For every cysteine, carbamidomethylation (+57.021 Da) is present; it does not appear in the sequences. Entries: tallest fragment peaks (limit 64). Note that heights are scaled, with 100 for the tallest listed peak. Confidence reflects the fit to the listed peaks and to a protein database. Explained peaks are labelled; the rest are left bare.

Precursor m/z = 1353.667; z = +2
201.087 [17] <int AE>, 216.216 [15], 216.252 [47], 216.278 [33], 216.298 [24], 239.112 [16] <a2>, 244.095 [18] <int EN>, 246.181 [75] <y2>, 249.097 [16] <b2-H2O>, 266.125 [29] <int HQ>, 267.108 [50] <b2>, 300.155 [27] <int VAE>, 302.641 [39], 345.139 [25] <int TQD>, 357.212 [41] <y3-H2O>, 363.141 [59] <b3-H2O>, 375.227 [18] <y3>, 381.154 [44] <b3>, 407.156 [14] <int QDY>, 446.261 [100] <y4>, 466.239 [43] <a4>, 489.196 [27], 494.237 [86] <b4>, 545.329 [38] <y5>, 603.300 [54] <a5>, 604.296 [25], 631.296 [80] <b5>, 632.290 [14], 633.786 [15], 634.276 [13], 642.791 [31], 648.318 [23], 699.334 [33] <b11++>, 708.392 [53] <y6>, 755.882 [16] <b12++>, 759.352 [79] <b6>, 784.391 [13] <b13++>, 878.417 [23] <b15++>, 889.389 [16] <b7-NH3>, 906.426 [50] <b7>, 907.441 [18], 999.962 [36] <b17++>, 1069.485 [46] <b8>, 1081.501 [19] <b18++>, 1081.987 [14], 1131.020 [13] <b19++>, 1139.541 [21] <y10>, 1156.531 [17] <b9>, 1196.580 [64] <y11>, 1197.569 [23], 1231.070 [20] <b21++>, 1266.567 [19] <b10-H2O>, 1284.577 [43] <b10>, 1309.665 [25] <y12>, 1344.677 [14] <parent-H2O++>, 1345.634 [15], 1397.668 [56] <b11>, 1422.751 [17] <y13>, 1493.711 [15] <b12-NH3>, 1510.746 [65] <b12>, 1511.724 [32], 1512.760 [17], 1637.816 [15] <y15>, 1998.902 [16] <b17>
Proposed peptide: HENLHQFYSQLIGSTQDYVAEVK - 99%
Chemical formula: C121H180N32O39; Calculated monoisotopic mass: 2705.3085 Da; Matched intensity: 80%; Residues whose order the peaks leave open: H1-E2, S14-T15, Q16-D17, V22-K23

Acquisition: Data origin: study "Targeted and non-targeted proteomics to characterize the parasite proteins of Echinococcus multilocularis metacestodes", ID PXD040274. The sample was sourced from Echinococcus multilocularis. The sample: material: metacestode vesicle tissue; method: nanoLC C18, Q Exactive, data-dependent label-free. Protease used: trypsin. Precursors were fragmented using HCD.